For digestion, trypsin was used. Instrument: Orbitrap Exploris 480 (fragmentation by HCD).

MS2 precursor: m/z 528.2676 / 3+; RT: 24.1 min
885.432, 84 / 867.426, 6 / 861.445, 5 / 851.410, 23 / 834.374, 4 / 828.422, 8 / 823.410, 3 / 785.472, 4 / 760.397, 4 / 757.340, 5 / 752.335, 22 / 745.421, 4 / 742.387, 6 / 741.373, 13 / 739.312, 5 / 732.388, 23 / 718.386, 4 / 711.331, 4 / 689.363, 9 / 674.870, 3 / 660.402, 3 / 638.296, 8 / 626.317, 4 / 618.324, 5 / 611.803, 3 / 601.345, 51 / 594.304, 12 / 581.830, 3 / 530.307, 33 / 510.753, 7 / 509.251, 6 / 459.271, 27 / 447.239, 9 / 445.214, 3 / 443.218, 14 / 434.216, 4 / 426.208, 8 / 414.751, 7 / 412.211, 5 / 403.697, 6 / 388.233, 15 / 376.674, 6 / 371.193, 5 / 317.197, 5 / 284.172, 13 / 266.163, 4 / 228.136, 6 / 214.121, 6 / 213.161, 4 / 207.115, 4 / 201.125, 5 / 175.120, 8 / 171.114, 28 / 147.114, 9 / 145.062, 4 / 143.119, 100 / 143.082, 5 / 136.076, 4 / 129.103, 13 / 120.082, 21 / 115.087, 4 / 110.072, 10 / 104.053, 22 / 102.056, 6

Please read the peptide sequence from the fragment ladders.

A neutral mass of 1581.781 Da follows from the precursor at m/z 528.2676 with charge 3+.

Reading from the C-terminal end, the y series starts at water plus a proton (19.018):
y1 175.120: +156.102 = R
y3 317.197: +142.077 = possibly A + A
y4 388.233: +71.036 = A
y5 459.271: +71.038 = A
y6 530.307: +71.036 = A
y7 601.345: +71.038 = A
y8 732.388: +131.043 = M
Going from the last y ion to the whole peptide (MH+): 850.40 = an open gap

The b ions, taken from the N-terminus, build up from a proton (1.007):
b2 145.062: +144.055 = maybe G + S; order not shown
b 509.251: +364.189 = an open gap
b 638.296: +129.045 = E
b 752.335: +114.039 = N
b 851.410: +99.075 = V

What the steps support is [gap 144.055][gap 364.189]ENVMAAAA[gap 142.077]R; they leave the rest open.

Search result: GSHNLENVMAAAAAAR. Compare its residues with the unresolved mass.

144.055: GS, 144.053 by calculation
364.189: HNL, 364.186 by calculation
142.077: AA, 142.074 by calculation
Total: 1581.768 Da calculated, 1581.781 Da from the precursor.

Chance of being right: 99%
Peak assignments:
y1 175.120
y3 317.197
y4 388.233
y5 459.271
y6 530.307
y7 601.345
y8 732.388
b2 145.062
b5 509.251
b6 638.296
b7 752.335
b7^2 376.674
b8 851.410
b8^2 426.208
b8-17 834.374
a8 823.410
int AAA 214.121
immonium E 102.056
immonium M 104.053
immonium H 110.072
Likely interfering peptide: GIGSFFYHK/2 at m/z 528.27, with y1 147.114, b2 171.114, b3 228.136, y2 284.172, y3 447.239, y4 594.304, y5 741.373, y7 885.432